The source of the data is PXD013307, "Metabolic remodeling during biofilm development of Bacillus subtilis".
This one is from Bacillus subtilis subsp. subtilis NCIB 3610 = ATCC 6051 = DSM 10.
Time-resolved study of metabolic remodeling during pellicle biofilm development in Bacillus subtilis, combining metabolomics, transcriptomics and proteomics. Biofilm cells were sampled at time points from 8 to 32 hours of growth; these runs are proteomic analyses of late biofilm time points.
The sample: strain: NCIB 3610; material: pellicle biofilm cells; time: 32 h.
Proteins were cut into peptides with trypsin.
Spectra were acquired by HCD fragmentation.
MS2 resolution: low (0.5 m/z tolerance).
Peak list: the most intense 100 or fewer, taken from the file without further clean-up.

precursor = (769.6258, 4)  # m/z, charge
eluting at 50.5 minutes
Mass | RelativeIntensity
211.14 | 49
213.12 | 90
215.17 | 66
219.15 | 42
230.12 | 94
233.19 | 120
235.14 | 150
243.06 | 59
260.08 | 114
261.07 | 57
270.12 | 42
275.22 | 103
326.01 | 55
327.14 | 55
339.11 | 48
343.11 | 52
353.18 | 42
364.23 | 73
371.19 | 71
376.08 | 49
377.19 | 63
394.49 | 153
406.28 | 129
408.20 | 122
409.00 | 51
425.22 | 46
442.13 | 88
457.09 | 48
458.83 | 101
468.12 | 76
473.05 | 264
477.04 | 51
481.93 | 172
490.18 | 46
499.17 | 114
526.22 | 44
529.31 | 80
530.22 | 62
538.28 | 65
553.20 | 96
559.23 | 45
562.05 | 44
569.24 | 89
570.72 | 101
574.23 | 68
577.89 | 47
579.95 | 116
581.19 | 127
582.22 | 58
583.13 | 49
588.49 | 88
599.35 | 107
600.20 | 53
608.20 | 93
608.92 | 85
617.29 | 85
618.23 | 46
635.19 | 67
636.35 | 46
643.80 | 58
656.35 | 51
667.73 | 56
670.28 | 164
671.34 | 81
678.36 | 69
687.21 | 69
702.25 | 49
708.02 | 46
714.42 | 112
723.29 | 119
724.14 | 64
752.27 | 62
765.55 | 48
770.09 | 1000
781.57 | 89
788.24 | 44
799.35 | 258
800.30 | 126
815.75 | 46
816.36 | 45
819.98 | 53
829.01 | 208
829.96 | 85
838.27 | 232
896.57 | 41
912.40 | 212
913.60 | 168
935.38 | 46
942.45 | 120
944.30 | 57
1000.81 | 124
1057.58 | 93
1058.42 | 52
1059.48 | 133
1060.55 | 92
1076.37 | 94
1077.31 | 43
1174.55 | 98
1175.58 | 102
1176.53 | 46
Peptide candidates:
* EMKPLPHEITGPDNDLNDFIETYMKK | firm
Formula: C136H211N33O44S2
Theoretical neutral mass: 3074.4729 Da
Intensity explained: 25%
Protein: Uncharacterized protein YukJ (yukJ, C0SPB1)
Location: 101-126
Measured neutral mass: 3074.474 Da
Order not shown by the fragments: E1-L5, P6-E8, T10-G11, P12-D13, N14-N17
Peak labels: 275.22 y2, 406.28 y3, 569.24 y4, 670.28 y5, 799.35 y6, 912.40 y7, 1059.48 y8, 1174.55 y9, 815.75 y13 2+, 1000.81 y17 2+, 1057.58 y18 2+, 599.35 b5, 481.93 b8 2+, 617.29 b11 2+, 723.29 b13 2+, 243.06 b2-H2O, 600.20 b5 13C, 671.34 y5 13C, 800.30 y6 13C, 1060.55 y8 13C